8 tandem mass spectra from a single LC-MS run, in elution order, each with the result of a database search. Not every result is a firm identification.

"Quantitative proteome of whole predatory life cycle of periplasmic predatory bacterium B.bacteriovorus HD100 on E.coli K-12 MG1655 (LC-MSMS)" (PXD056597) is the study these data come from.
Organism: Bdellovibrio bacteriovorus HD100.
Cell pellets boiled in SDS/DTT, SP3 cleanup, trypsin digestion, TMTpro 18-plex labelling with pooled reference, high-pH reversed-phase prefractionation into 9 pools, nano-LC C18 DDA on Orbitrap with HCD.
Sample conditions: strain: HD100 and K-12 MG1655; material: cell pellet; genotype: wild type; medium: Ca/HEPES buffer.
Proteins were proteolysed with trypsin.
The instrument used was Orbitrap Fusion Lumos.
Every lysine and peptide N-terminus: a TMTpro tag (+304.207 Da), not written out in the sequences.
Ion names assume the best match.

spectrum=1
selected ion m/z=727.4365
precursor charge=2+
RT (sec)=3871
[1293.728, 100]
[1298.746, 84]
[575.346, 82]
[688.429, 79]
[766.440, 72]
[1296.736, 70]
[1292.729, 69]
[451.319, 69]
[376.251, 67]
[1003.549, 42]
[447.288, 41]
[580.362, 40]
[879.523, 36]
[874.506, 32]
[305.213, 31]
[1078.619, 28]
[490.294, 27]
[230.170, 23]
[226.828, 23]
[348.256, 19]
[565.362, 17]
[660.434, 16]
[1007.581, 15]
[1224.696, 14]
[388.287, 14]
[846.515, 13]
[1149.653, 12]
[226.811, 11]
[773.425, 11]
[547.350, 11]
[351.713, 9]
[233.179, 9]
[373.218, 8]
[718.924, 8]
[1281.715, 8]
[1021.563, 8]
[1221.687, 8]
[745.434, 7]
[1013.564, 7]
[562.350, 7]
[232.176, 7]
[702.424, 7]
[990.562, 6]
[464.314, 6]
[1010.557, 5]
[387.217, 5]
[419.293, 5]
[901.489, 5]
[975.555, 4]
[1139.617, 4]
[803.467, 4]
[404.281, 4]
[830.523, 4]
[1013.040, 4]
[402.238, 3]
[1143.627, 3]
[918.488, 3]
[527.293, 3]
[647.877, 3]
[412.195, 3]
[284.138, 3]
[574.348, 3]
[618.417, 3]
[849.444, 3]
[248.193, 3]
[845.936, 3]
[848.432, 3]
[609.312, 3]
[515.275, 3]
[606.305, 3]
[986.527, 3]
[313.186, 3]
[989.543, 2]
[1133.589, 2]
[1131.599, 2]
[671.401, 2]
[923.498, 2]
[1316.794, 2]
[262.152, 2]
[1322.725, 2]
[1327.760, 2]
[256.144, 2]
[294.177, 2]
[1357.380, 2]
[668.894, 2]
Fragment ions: 451.32 is y1 +K | 580.36 is y2 +E | 766.44 is y3 +W | 879.52 is y4 +L | 1007.58 is y5 +Q | 1078.62 is y6 +A | 376.25 is b1 +A | 447.29 is b2 +A | 575.35 is b3 +Q | 688.43 is b4 +L | 874.51 is b5 +W | 1003.55 is b6 +E | 562.35 is y2-H2O | 990.56 is y5-NH3 | 671.40 is b4-NH3 | 986.53 is b6-NH3 | 348.26 is a1 | 419.29 is a2 | 547.35 is a3 | 660.43 is a4 | 846.52 is a5 | 975.56 is a6 | 718.92 is precursor-NH3 2+ | 313.19 is int AQL | 305.21 is cleaved tag
Leading candidate: AAQLWEK
Match confidence: high
Organism: Bdellovibrio bacteriovorus
Order not fixed by the main ion series: none
Probably co-isolated: ANPWQQFAETHNK, 3+, precursor 727.06. Ions: 490.29 is b2 | 565.36 is y2 | 702.42 is y3 | 773.43 is b4 | 803.47 is y4 | 901.49 is b5

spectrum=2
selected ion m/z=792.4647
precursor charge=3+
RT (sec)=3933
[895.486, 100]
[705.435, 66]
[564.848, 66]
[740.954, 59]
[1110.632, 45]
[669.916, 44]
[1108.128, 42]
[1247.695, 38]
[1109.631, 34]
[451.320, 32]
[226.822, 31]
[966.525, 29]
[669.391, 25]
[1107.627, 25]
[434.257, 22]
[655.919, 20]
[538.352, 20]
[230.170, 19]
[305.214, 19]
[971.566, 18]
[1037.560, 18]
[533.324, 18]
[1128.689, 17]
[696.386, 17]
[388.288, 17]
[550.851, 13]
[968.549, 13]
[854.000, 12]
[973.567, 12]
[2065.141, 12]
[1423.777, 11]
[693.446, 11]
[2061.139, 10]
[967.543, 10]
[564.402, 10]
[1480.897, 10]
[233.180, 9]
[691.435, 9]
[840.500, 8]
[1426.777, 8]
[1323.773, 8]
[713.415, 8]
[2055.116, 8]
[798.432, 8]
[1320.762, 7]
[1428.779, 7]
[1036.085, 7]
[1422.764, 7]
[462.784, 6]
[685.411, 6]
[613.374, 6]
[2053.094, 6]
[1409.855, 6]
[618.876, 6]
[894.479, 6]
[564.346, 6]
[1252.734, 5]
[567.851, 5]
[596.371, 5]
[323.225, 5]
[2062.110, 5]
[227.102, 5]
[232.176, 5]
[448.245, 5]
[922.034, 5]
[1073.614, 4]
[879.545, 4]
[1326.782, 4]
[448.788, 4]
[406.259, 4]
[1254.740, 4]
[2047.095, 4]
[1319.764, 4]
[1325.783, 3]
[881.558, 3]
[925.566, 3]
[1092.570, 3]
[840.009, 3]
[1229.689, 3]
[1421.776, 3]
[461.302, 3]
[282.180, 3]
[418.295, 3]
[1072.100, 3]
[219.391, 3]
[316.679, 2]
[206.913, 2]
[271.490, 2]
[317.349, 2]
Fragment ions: 451.32 is y1 +K | 538.35 is y2 +S | 669.39 is y3 +M | 798.43 is y4 +E | 895.49 is y5 +P | 448.25 is y5 2+ | 966.53 is y6 +A | 1037.56 is y7 +A | 1247.70 is y9 +PL | 840.50 is y10 2+ +K | 922.03 is y11 2+ +Y | 971.57 is y12 2+ +V | 434.26 is b1 +E | 533.32 is b2 +V | 696.39 is b3 +Y | 1128.69 is b4 +K | 564.85 is b4 2+ | 613.37 is b5 2+ +P | 669.92 is b6 2+ +L | 1409.86 is b7 +A | 705.44 is b7 2+ | 1480.90 is b8 +A | 740.95 is b8 2+ | 854.00 is b10 2+ +PE | 1229.69 is y9-H2O | 406.26 is a1 | 227.10 is int PE | 282.18 is int PLA | 596.37 is int YK | 305.21 is cleaved tag
Leading candidate: EVYKPLAAPEMSK
Match confidence: high
Organism: Bdellovibrio bacteriovorus
Order not fixed by the main ion series: none

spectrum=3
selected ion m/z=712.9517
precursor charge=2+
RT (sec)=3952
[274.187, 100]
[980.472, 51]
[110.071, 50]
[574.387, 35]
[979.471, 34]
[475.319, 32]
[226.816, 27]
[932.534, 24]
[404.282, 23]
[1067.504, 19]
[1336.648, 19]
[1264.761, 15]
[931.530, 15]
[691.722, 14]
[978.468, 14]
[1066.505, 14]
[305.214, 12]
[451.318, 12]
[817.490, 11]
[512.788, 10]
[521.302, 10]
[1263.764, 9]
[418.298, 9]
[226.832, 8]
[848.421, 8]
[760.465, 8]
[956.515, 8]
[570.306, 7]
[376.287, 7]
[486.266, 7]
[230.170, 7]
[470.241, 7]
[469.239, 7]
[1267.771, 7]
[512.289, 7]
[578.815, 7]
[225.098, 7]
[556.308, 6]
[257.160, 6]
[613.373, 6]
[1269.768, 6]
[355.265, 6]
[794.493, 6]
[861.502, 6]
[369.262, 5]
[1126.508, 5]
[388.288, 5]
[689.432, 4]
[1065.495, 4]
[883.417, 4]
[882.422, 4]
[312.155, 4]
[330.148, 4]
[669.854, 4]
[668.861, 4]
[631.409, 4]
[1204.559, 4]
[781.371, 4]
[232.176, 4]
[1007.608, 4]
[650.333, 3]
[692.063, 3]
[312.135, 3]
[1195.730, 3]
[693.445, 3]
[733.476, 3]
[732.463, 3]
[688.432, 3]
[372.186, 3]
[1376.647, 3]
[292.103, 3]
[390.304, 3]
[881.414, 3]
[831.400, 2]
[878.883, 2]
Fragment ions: 451.32 is y1 +K | 693.45 is y3 +EI | 794.49 is y4 +T | 1007.61 is y6 +NV | 418.30 is b1 +L | 631.41 is b3 +NV | 732.46 is b4 +T | 861.50 is b5 +E | 390.30 is a1 | 305.21 is cleaved tag
Leading candidate: LNVTEIK
Match confidence: fairly high
Organism: Bdellovibrio bacteriovorus
Order not fixed by the main ion series: N2-V3
Probably co-isolated: VAVWGNHSPTMYPDVR, 3+, precursor 711.70. Ions: 274.19 is y2 | 475.32 is b2 | 486.27 is y4 | 574.39 is b3 | 760.47 is b4 | 817.49 is b5 | 881.41 is y7 | 931.53 is b6 | 978.47 is y8 | 1065.50 is y9

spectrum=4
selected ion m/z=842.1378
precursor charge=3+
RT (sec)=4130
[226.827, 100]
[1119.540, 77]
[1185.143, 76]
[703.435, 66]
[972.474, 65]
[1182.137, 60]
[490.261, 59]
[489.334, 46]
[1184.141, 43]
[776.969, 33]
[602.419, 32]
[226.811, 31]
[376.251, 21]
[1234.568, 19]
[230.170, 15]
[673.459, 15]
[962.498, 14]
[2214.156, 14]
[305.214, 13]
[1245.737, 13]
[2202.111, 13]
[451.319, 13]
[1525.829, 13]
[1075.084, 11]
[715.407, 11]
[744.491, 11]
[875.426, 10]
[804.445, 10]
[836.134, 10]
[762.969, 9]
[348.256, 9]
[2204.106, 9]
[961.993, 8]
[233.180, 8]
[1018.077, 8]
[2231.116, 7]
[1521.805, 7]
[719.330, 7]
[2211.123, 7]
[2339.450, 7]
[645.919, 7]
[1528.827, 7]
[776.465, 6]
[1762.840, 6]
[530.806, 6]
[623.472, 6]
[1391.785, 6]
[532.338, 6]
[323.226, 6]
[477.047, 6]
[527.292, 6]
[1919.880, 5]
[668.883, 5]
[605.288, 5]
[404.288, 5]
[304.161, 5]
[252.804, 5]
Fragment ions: 304.16 is y2 +ER | 490.26 is y4 +SV | 605.29 is y5 +D | 719.33 is y6 +N | 875.43 is y8 +GV | 972.47 is y9 +P | 1119.54 is y10 +F | 1234.57 is y11 +D | 961.99 is y15 2+ | 1075.08 is y17 2+ +LI | 376.25 is b1 +A | 489.33 is b2 +L | 602.42 is b3 +I | 673.46 is b4 +A | 744.49 is b5 +A | 645.92 is b7 2+ +NK | 703.44 is b8 2+ +D | 776.97 is b9 2+ +F | 1018.08 is b14 2+ | 348.26 is a1 | 836.13 is precursor-H2O 3+ | 305.21 is cleaved tag | 962.50 is y15 2+ 13C
Leading candidate: ALIAANKDFPGVNDSVER
Match confidence: high
Organism: Bdellovibrio bacteriovorus
Order not fixed by the main ion series: N6-K7, G11-V12, S15-V16, E17-R18

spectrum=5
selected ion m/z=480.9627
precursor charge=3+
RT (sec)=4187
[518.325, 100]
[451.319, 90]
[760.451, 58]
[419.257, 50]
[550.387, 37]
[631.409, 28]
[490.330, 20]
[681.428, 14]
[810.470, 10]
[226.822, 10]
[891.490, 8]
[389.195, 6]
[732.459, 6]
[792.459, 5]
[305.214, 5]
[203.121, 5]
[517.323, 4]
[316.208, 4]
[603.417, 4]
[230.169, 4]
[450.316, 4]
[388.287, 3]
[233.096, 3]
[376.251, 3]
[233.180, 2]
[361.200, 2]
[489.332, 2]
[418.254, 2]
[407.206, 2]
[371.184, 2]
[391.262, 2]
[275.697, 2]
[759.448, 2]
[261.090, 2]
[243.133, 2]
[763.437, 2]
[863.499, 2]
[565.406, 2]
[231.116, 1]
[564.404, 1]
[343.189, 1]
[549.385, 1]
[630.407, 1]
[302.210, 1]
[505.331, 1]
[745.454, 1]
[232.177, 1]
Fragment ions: 451.32 is y1 +K | 550.39 is y2 +V | 275.70 is y2 2+ | 681.43 is y3 +M | 810.47 is y4 +E | 419.26 is b1 +N | 518.33 is b2 +V | 631.41 is b3 +I | 760.45 is b4 +E | 891.49 is b5 +M | 792.46 is y4-H2O | 391.26 is a1 | 490.33 is a2 | 603.42 is a3 | 732.46 is a4 | 863.50 is a5 | 203.12 is int MV-CO | 231.12 is int MV | 233.10 is int EM-CO | 243.13 is int IE | 261.09 is int EM | 305.21 is cleaved tag
Leading candidate: NVIEMVK
Match confidence: low
Not ruled out: NVLEMVK, low
Leucine and isoleucine cannot be told apart here.

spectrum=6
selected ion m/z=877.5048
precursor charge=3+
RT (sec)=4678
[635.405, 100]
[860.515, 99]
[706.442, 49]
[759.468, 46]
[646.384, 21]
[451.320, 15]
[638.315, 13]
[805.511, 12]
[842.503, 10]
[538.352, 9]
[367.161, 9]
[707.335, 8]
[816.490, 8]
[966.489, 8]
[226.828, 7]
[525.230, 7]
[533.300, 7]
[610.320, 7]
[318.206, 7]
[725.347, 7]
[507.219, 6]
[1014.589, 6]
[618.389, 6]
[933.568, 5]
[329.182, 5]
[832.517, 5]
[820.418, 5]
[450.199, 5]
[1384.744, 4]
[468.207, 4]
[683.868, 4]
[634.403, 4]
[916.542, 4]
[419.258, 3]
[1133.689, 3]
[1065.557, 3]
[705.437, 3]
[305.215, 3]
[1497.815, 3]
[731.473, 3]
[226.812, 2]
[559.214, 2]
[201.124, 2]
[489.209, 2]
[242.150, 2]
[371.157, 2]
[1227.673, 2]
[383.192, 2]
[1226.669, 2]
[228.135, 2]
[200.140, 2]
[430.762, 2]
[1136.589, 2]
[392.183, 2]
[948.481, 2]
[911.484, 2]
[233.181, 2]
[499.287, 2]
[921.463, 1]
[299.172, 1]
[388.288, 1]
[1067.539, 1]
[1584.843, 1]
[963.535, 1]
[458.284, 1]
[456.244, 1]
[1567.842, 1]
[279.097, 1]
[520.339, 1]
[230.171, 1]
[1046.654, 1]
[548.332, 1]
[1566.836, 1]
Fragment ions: 451.32 is y1 +K | 538.35 is y2 +S | 635.41 is y3 +P | 318.21 is y3 2+ | 706.44 is y4 +A | 805.51 is y5 +V | 933.57 is y6 +Q | 1046.65 is y7 +L | 1133.69 is y8 +S | 419.26 is b1 +N | 533.30 is b2 +N | 646.38 is b3 +L | 759.47 is b4 +L | 860.52 is b5 +T | 1014.59 is b7 +PG | 1226.67 is b9 +PD | 1384.74 is b11 +TG | 1497.82 is b12 +I | 1584.84 is b13 +S | 520.34 is y2-H2O | 916.54 is y6-NH3 | 458.28 is y6-H2O 2+ | 842.50 is b5-H2O | 1566.84 is b13-H2O | 1567.84 is b13-NH3 | 618.39 is a3 | 731.47 is a4 | 832.52 is a5 | 200.14 is int NL-CO | 201.12 is int IS | 228.14 is int NL | 242.15 is int LQ | 299.17 is int QVA | 329.18 is int SLQ | 367.16 is int PGPD | 371.16 is int GPDT | 468.21 is int PGPDT | 525.23 is int PGPDTG | 305.22 is cleaved tag | 1227.67 is b9 13C
Leading candidate: NNLLTPGPDTGISLQVAPSK
Match confidence: high
Organism: Bdellovibrio bacteriovorus
Order not fixed by the main ion series: P6-G7, P8-D9, T10-G11

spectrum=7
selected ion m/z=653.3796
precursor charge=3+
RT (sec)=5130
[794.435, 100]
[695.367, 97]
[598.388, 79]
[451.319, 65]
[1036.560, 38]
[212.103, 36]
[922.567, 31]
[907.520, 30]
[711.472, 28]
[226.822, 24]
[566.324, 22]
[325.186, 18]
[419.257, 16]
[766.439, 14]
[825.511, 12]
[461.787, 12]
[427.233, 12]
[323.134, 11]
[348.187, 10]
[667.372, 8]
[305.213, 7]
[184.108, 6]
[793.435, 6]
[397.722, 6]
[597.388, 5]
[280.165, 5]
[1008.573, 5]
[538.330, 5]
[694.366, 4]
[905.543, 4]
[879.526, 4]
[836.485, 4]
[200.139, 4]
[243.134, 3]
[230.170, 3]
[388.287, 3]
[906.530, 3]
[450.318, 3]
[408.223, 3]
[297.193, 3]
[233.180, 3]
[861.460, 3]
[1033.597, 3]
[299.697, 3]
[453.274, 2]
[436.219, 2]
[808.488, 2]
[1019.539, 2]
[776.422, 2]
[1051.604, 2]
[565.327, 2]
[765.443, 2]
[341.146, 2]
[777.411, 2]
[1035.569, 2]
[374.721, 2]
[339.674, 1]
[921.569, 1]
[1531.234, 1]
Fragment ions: 451.32 is y1 +K | 598.39 is y2 +F | 299.70 is y2 2+ | 711.47 is y3 +L | 825.51 is y4 +N | 922.57 is y5 +P | 461.79 is y5 2+ | 1051.60 is y6 +E | 419.26 is b1 +N | 566.32 is b2 +F | 695.37 is b3 +E | 794.44 is b4 +V | 907.52 is b5 +I | 1036.56 is b6 +E | 808.49 is y4-NH3 | 905.54 is y5-NH3 | 453.27 is y5-NH3 2+ | 1033.60 is y6-H2O | 776.42 is b4-H2O | 777.41 is b4-NH3 | 1019.54 is b6-NH3 | 538.33 is a2 | 667.37 is a3 | 766.44 is a4 | 879.53 is a5 | 1008.57 is a6 | 184.11 is int PN-CO | 212.10 is int PN | 243.13 is int IE | 323.13 is int EPN-H2O | 325.19 is int PNL | 341.15 is int EPN | 305.21 is cleaved tag
Leading candidate: NFEVIEPNLFK
Match confidence: high
Organism: Bdellovibrio bacteriovorus
Order not fixed by the main ion series: none

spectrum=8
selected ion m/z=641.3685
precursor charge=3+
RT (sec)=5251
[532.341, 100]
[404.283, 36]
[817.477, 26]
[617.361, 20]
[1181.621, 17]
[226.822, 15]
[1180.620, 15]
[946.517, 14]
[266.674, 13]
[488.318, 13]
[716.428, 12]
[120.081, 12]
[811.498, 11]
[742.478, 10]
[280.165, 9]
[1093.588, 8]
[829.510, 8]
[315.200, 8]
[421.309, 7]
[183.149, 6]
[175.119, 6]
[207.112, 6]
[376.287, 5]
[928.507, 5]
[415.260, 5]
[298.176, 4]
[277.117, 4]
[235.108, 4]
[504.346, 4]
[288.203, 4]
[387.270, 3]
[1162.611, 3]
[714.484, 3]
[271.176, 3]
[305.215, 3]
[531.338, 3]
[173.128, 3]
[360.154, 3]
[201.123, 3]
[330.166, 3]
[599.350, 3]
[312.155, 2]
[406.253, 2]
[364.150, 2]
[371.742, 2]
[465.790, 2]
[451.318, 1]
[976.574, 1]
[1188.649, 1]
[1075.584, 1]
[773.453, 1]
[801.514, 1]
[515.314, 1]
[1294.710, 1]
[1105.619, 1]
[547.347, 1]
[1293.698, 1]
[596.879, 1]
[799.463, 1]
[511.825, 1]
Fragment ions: 175.12 is y1 +R | 288.20 is y2 +L | 387.27 is y3 +V | 488.32 is y4 +T | 617.36 is y5 +E | 716.43 is y6 +V | 817.48 is y7 +T | 946.52 is y8 +E | 1093.59 is y9 +F | 1180.62 is y10 +S | 1293.70 is y11 +L | 404.28 is b1 +V | 532.34 is b2 +Q | 742.48 is b4 +PL | 829.51 is b5 +S | 976.57 is b6 +F | 1105.62 is b7 +E | 271.18 is y2-NH3 | 599.35 is y5-H2O | 799.46 is y7-H2O | 928.51 is y8-H2O | 1075.58 is y9-H2O | 1162.61 is y10-H2O | 515.31 is b2-NH3 | 811.50 is b5-H2O | 1188.65 is b8-H2O | 376.29 is a1 | 504.35 is a2 | 714.48 is a4 | 801.51 is a5 | 173.13 is int LS-CO | 201.12 is int LS | 207.11 is int SF-CO | 235.11 is int SF | 277.12 is int FE | 280.17 is int PLS-H2O | 298.18 is int PLS | 312.16 is int ETV-H2O | 330.17 is int ETV | 364.15 is int SFE | 120.08 is immonium F | 305.22 is cleaved tag | 1181.62 is y10 13C | 1294.71 is y11 13C
Leading candidate: VQPLSFETVETVLR
Match confidence: high
Organism: Bdellovibrio bacteriovorus
Order not fixed by the main ion series: none